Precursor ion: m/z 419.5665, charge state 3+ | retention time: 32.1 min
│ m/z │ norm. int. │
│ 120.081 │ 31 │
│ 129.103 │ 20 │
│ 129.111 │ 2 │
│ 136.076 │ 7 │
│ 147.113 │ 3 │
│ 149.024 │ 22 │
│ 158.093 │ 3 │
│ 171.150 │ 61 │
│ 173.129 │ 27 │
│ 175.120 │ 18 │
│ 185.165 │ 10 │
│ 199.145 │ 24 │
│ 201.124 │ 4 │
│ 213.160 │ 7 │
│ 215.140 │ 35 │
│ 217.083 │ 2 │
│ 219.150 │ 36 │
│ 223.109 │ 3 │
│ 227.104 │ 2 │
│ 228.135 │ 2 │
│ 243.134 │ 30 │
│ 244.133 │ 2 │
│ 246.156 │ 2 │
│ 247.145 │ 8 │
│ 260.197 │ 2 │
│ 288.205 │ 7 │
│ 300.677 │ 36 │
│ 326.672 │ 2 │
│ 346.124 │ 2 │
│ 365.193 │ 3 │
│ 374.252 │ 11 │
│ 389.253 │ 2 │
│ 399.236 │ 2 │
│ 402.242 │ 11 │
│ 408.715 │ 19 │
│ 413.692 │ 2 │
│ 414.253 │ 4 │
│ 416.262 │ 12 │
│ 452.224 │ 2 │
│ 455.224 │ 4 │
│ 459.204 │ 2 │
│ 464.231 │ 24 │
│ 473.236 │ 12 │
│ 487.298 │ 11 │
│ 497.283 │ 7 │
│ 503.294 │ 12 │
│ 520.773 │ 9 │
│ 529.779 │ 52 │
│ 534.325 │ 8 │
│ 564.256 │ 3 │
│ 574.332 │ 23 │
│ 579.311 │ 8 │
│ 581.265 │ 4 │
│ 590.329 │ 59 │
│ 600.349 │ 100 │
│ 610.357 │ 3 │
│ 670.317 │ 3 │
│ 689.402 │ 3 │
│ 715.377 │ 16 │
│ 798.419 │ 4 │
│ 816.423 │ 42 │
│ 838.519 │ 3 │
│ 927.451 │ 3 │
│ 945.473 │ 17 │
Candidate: VVLETDPEKAR
Estimated probability: 99%
Modifications: none | Formula: C54H93N15O19 | Theoretical neutral mass: 1255.6772 Da | Precursor mass error: +0.4 ppm | Explained intensity: 62% | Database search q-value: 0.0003 | Residues the ladder does not order: none
Peak assignments: y1 175.120, y2 246.156, y3 374.252, y4 503.294, y5 600.349, y5++ 300.677, y6 715.377, y7 816.423, y7++ 408.715, y8 945.473, y8++ 473.236, y9++ 529.779, y10++ 579.311, b2 199.145, y1-NH3 158.093, y7-H2O 798.419, y8-H2O 927.451, y8-H2O++ 464.231, y9-H2O++ 520.773, a2 171.150, int(VL-CO) 185.165, int(VL) 213.160, int(LE-CO) 215.140, int(TD) 217.083, int(PE) 227.104, int(LE) 243.134, int(ETD) 346.124

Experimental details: Digestion of the proteins employed trypsin. Instrument: Q Exactive (fragmentation by HCD).